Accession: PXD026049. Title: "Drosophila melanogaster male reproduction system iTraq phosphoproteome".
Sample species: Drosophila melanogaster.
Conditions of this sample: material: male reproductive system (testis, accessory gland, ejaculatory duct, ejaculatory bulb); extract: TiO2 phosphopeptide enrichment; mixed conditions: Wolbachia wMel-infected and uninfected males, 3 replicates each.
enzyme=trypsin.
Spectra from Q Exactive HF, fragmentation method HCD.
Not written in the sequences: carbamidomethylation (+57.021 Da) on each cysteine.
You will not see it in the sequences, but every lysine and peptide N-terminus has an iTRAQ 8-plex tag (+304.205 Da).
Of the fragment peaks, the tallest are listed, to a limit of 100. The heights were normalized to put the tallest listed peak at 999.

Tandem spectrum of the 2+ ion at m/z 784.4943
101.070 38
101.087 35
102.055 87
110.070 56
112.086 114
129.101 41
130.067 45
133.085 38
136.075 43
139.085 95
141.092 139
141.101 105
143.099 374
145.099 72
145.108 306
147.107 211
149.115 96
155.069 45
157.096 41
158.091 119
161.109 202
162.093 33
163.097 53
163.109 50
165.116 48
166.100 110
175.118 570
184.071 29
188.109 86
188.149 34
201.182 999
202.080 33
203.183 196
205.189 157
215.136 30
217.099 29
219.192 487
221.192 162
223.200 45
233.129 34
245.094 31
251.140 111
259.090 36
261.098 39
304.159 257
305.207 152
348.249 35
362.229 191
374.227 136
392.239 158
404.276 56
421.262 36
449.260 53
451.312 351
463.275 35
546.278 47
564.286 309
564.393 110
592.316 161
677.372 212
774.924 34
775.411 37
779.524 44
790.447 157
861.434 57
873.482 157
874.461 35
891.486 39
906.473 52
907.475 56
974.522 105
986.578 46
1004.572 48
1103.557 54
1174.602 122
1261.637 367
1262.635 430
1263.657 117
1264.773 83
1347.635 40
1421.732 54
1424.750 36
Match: GSDLITIIK, probability 0.99
Modifications: only the fixed ones
Elemental formula: C57[13C]14H126N16[15N]2O20
Calculated mass: 1566.9806 Da
Precursor mass error: -4.2 ppm
Bond coverage: 7 of 8
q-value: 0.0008
Stretches of unproven order: T6-I7
Peak labels:
305.21  intact tag
362.23  b1
421.26  a2
449.26  b2
451.31  y1
546.28  b3-H2O
564.29  b3
564.39  y2
677.37  b4
790.45  b5
873.48  b6-H2O
1004.57  b7